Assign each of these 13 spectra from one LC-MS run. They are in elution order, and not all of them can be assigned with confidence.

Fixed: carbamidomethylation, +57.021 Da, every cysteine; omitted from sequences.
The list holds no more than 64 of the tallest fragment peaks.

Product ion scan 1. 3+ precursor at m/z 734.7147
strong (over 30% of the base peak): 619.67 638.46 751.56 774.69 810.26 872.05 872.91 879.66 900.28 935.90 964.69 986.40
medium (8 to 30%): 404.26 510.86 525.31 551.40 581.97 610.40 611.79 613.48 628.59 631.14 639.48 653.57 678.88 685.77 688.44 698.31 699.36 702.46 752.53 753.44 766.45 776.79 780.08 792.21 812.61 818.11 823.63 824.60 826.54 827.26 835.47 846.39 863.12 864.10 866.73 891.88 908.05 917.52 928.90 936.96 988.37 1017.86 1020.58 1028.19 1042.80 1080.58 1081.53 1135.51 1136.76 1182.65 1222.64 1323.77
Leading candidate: ARSPIILQTSN[+0.9840]GGAHFFAGKE 98%
Peak identities: 404.26 y_4; 551.40 y_5; 698.31 y_6; 835.47 y_7; 1020.58 y_10; 510.86 y_10²⁺; 1135.51 y_11; 1222.64 y_12; 1323.77 y_13; 988.37 y_19²⁺; 525.31 b_5; 638.46 b_6; 751.56 b_7; 879.66 b_8; 1182.65 b_11; 826.54 b_16²⁺; 900.28 b_17²⁺; 935.90 b_18²⁺; 1028.19 b_20²⁺; 639.48 b_6 M+1; 752.53 b_7 M+1

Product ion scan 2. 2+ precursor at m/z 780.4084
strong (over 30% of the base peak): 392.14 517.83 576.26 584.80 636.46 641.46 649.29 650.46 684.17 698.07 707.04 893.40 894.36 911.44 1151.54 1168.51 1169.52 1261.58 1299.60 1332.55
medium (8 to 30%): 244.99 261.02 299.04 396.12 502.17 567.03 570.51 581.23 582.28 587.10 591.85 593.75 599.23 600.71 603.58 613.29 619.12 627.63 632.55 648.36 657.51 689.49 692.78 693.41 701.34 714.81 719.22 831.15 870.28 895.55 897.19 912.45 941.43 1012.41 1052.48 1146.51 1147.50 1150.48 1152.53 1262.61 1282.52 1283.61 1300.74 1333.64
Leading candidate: QVAN[+0.9840]GQKAITGVMIE 90%
Peak identities: 261.02 y_2; 392.14 y_3; 649.29 y_6; 1146.51 y_11; 1261.58 y_12; 1332.55 y_13; 299.04 b_3; 599.23 b_6; 911.44 b_9; 1012.41 b_10; 1168.51 b_12; 584.80 b_12²⁺; 1299.60 b_13; 650.46 b_13²⁺; 707.04 b_14²⁺; 396.12 b_4-H2O; 581.23 b_6-H2O; 893.40 b_9-H2O; 1052.48 b_11-NH3; 1150.48 b_12-H2O; 1151.54 b_12-NH3; 1282.52 b_13-NH3; 912.45 b_9 M+1; 1147.50 y_11 M+1; 1152.53 b_12-NH3 M+1; 1169.52 b_12 M+1; 1262.61 y_12 M+1; 1283.61 b_13-NH3 M+1; 1300.74 b_13 M+1; 1333.64 y_13 M+1

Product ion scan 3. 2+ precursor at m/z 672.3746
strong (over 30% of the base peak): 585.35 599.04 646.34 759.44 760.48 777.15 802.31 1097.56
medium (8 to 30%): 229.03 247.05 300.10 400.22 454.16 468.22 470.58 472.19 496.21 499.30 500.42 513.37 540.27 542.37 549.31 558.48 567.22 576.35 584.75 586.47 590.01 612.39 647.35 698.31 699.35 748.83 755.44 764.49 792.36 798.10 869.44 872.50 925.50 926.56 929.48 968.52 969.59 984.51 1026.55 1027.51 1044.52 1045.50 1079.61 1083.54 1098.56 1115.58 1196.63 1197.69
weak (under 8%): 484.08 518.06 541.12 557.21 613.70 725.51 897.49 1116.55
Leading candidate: LDAN[+0.9840]GILKVTAVE 99%
Peak identities: 247.05 y_2; 518.06 y_5; 646.34 y_6; 759.44 y_7; 872.50 y_8; 929.48 y_9; 1044.52 y_10; 1115.58 y_11; 558.48 y_11²⁺; 229.03 b_2; 300.10 b_3; 472.19 b_5; 585.35 b_6; 698.31 b_7; 925.50 b_9; 1026.55 b_10; 1097.56 b_11; 1196.63 b_12; 599.04 b_12²⁺; 454.16 b_5-H2O; 567.22 b_6-H2O; 1079.61 b_11-H2O; 557.21 a_6; 897.49 a_9; 549.31 b_11²⁺ or y_11-H2O²⁺; 586.47 b_6 M+1; 647.35 y_6 M+1; 699.35 b_7 M+1; 760.48 y_7 M+1; 926.56 b_9 M+1; 1045.50 y_10 M+1; 1116.55 y_11 M+1; 1197.69 b_12 M+1

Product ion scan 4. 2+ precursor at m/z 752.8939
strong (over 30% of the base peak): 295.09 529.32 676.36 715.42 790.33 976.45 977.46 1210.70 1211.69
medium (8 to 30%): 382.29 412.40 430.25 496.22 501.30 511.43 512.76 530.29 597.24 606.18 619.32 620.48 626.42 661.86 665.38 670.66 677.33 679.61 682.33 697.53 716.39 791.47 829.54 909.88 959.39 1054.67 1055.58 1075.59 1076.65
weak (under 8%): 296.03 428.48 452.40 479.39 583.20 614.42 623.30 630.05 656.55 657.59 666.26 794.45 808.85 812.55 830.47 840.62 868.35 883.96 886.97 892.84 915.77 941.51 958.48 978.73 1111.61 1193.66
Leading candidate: SKTIVWNGPAGVFE 99%
Peak identities: 295.09 y_2; 619.32 y_6; 676.36 y_7; 790.33 y_8; 976.45 y_9; 1075.59 y_10; 430.25 b_4; 529.32 b_5; 715.42 b_6; 829.54 b_7; 1054.67 b_10; 1111.61 b_11; 1210.70 b_12; 679.61 b_13²⁺; 958.48 y_9-H2O; 959.39 y_9-NH3; 412.40 b_4-H2O; 511.43 b_5-H2O; 697.53 b_6-H2O; 812.55 b_7-NH3; 1193.66 b_12-NH3; 501.30 a_5; 530.29 b_5 M+1; 677.33 y_7 M+1; 716.39 b_6 M+1; 791.47 y_8 M+1; 830.47 b_7 M+1; 977.46 y_9 M+1; 1055.58 b_10 M+1; 1076.65 y_10 M+1; 1211.69 b_12 M+1

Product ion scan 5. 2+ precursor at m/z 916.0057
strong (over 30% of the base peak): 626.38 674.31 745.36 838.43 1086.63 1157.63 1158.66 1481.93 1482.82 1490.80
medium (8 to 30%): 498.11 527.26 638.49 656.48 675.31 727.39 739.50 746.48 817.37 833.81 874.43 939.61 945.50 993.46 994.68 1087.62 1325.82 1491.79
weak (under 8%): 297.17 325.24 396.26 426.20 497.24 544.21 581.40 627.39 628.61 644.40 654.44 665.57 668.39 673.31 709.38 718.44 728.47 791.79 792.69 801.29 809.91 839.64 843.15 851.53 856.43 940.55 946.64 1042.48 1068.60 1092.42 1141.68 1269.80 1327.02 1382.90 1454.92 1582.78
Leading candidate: VIKPGMIVTFAPAGVTTE 99%
Peak identities: 674.31 y_7; 745.36 y_8; 993.46 y_10; 1092.42 y_11; 1490.80 y_15; 809.91 y_16²⁺; 626.38 b_6; 739.50 b_7; 838.43 b_8; 939.61 b_9; 1086.63 b_10; 1157.63 b_11; 1325.82 b_13; 1382.90 b_14; 1481.93 b_15; 1582.78 b_16; 727.39 y_8-H2O; 874.43 y_9-H2O; 1068.60 b_10-H2O; 627.39 b_6 M+1; 675.31 y_7 M+1; 728.47 y_8-H2O M+1; 746.48 y_8 M+1; 940.55 b_9 M+1; 1087.62 b_10 M+1; 1158.66 b_11 M+1; 1482.82 b_15 M+1; 1491.79 y_15 M+1

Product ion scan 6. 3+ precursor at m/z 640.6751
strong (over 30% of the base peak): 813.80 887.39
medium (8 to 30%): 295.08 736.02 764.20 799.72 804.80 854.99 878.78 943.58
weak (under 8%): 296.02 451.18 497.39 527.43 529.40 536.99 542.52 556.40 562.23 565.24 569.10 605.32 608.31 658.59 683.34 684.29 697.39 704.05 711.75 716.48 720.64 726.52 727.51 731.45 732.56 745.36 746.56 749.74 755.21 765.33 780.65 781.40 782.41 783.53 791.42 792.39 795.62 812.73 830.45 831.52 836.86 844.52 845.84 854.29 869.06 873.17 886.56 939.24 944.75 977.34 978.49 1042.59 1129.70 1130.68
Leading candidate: VITTSKTIVWN[+0.9840]GPAGVFE 95%
Peak identities: 295.08 y_2; 451.18 y_4; 791.42 y_8; 977.34 y_9; 731.45 b_7; 844.52 b_8; 943.58 b_9; 1129.70 b_10; 565.24 b_10²⁺; 764.20 b_15²⁺; 813.80 b_16²⁺; 887.39 b_17²⁺; 878.78 b_17-NH3²⁺; 804.80 b_16-H2O²⁺ or b_16-NH3²⁺; 732.56 b_7 M+1; 792.39 y_8 M+1; 944.75 b_9 M+1; 978.49 y_9 M+1; 1130.68 b_10 M+1

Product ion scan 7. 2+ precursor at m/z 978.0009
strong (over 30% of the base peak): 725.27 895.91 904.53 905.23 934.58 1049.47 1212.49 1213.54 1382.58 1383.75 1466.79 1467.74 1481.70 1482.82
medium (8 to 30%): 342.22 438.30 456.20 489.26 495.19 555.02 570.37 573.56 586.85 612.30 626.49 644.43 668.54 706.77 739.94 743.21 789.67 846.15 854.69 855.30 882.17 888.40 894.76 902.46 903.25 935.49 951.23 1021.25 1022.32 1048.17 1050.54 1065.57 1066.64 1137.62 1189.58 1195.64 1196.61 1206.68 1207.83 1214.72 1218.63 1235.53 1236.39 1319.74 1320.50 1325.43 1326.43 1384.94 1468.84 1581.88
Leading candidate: MVGSVVGIYN[+0.9840]GKLFNQVE 99%
Peak identities: 489.26 y_4; 934.58 y_8; 1049.47 y_9; 1212.49 y_10; 1325.43 y_11; 1382.58 y_12; 1481.70 y_13; 743.21 b_8; 1206.68 b_12; 1319.74 b_13; 1466.79 b_14; 904.53 b_17²⁺; 1195.64 y_10-NH3; 456.20 b_5-H2O; 612.30 b_7-H2O; 725.27 b_8-H2O; 888.40 b_9-H2O; 1189.58 b_12-NH3; 935.49 y_8 M+1; 1050.54 y_9 M+1; 1207.83 b_12 M+1; 1213.54 y_10 M+1; 1326.43 y_11 M+1; 1383.75 y_12 M+1; 1467.74 b_14 M+1; 1482.82 y_13 M+1

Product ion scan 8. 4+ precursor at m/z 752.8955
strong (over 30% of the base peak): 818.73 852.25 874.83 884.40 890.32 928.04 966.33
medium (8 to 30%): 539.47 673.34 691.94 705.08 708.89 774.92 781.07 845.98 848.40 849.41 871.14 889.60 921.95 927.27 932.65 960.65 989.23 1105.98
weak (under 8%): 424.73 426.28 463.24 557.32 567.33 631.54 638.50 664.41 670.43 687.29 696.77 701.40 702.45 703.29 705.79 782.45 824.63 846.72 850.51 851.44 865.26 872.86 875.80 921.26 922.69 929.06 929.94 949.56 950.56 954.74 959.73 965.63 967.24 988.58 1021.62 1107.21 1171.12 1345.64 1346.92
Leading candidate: IDLNTLEPHLN[+0.9840]GPFTPDLATPISKFKE 90%
Peak identities: 638.50 y_5; 848.40 y_7; 949.56 y_8; 567.33 y_10²⁺; 1345.64 y_12; 673.34 y_12²⁺; 845.98 y_15²⁺; 874.83 y_16²⁺; 988.58 y_18²⁺; 705.08 y_19³⁺; 1105.98 y_20²⁺; 852.25 y_23³⁺; 557.32 b_5; 670.43 b_6; 849.41 y_7 M+1

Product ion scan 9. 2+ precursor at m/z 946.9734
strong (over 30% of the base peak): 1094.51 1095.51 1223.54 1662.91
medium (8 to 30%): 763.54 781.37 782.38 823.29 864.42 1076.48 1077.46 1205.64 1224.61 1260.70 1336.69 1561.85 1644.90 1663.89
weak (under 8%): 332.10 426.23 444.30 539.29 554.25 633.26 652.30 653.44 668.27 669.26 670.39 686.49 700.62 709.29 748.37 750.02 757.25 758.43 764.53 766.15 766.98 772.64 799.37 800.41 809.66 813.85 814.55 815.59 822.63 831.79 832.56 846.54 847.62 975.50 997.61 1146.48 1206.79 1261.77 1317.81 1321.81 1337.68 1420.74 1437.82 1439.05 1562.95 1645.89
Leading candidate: IDLNTLEPHLNGPFTPD 99%
Peak identities: 332.10 y_3; 633.26 y_6; 997.61 y_9; 1094.51 y_10; 1223.54 y_11; 1336.69 y_12; 1437.82 y_13; 670.39 b_6; 799.37 b_7; 1260.70 b_11; 1317.81 b_12; 1561.85 b_14; 1662.91 b_15; 1076.48 y_10-H2O; 1205.64 y_11-H2O; 1420.74 y_13-NH3; 539.29 b_5-H2O; 781.37 b_7-H2O; 782.38 b_7-NH3; 1644.90 b_15-H2O; 1095.51 y_10 M+1; 1206.79 y_11-H2O M+1; 1224.61 y_11 M+1; 1261.77 b_11 M+1; 1337.68 y_12 M+1; 1562.95 b_14 M+1; 1663.89 b_15 M+1

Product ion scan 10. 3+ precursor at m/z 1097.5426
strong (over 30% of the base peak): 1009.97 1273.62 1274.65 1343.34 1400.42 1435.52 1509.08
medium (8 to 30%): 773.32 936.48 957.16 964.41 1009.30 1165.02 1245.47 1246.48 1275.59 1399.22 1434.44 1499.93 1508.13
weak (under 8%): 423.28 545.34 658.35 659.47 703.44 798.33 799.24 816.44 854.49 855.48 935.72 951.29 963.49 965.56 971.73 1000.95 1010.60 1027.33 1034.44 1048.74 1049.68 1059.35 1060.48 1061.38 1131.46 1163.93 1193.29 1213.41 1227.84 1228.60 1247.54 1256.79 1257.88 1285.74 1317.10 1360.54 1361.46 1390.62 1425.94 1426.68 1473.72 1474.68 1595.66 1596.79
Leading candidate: NFGTKGPYVLPVPSFNVLN[+0.9840]GGSHAGGDLAFQE 85%; alternatively another sequence or form 15%
Peak identities: 423.28 y_3; 1131.46 y_11; 1245.47 y_13; 1360.54 y_14; 1473.72 y_15; 1009.30 y_20²⁺; 1163.93 y_23²⁺; 964.41 b_9; 1273.62 b_12; 1399.22 b_28²⁺; 1434.44 b_29²⁺; 1508.13 b_30²⁺; 1060.48 b_10-NH3; 936.48 a_9; 957.16 b_18-H2O²⁺ or b_29³⁺; 965.56 b_9 M+1; 1061.38 b_10-NH3 M+1; 1246.48 y_13 M+1; 1274.65 b_12 M+1; 1361.46 y_14 M+1; 1474.68 y_15 M+1

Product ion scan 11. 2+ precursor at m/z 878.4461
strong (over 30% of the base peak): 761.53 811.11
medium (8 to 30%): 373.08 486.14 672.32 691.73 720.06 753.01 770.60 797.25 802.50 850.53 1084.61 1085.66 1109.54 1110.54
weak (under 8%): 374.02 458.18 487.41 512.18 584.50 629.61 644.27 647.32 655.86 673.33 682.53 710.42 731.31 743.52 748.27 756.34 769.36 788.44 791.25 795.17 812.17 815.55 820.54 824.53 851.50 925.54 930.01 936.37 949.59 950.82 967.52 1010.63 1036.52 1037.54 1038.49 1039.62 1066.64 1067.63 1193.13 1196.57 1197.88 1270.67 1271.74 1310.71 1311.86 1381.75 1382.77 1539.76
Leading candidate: [+26.0157]-CADLWPRIASNAGTVV 90%
Peak identities: 647.32 y_7; 1084.61 y_11; 1270.67 y_12; 373.08 b_3; 486.14 b_4; 672.32 b_5; 769.36 b_6; 925.54 b_7; 1038.49 b_8; 1109.54 b_9; 1196.57 b_10; 1310.71 b_11; 1381.75 b_12; 720.06 b_13²⁺; 1539.76 b_14; 770.60 b_14²⁺; 1066.64 y_11-H2O; 761.53 b_14-H2O²⁺; 811.11 b_15-H2O²⁺; 458.18 a_4; 644.27 a_5; 374.02 b_3 M+1; 673.33 b_5 M+1; 1039.62 b_8 M+1; 1085.66 y_11 M+1; 1110.54 b_9 M+1; 1271.74 y_12 M+1; 1311.86 b_11 M+1; 1382.77 b_12 M+1

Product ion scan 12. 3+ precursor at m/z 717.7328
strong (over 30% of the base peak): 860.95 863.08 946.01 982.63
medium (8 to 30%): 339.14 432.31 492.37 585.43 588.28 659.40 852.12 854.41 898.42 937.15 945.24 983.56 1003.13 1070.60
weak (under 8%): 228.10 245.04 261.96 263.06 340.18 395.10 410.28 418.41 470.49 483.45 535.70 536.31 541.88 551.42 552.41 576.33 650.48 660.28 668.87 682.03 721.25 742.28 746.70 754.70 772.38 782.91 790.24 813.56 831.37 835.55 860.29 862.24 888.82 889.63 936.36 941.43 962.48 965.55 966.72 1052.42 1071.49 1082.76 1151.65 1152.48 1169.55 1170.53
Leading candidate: EVQAPTLSIMVPLLARGLNE 99%
Peak identities: 432.31 y_4; 588.28 y_5; 659.40 y_6; 772.38 y_7; 982.63 y_9; 898.42 y_17²⁺; 1070.60 b_10; 1169.55 b_11; 585.43 b_11²⁺; 860.95 b_16²⁺; 946.01 b_18²⁺; 965.55 y_9-NH3; 339.14 b_3-H2O; 410.28 b_4-H2O; 1151.65 b_11-H2O; 660.28 y_6 M+1; 983.56 y_9 M+1; 1071.49 b_10 M+1

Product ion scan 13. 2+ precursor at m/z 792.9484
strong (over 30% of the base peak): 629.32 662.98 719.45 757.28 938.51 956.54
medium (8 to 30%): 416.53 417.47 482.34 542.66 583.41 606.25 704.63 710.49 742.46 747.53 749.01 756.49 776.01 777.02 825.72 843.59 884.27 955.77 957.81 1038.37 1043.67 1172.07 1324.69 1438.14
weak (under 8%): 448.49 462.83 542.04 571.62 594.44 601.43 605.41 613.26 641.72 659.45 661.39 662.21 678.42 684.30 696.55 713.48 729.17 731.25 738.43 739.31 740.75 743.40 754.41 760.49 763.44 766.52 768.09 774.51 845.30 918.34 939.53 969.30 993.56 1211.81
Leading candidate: [+26.0157]-LAGVDFLTISPALLE 70%; alternatively another sequence or form 30%
Peak identities: 542.66 y_5; 956.54 y_9; 482.34 b_5; 1043.67 b_10; 1211.81 b_12; 1324.69 b_13; 938.51 b_9-H2O; 601.43 a_6; 629.32 y_6 or b_6; 742.46 y_7 or b_7; 843.59 y_8 or b_8; 939.53 b_9-H2O M+1

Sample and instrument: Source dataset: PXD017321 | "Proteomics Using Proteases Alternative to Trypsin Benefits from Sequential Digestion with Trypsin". This sample is of Schizosaccharomyces pombe OY26 origin. The sample: strain: oy26; material: whole cell lysate; extract: in-gel digest with GluC. The proteins had been digested by Glu-C. Run on LTQ Orbitrap Elite, fragmented with CID. MS2 resolution: low (0.5 m/z tolerance).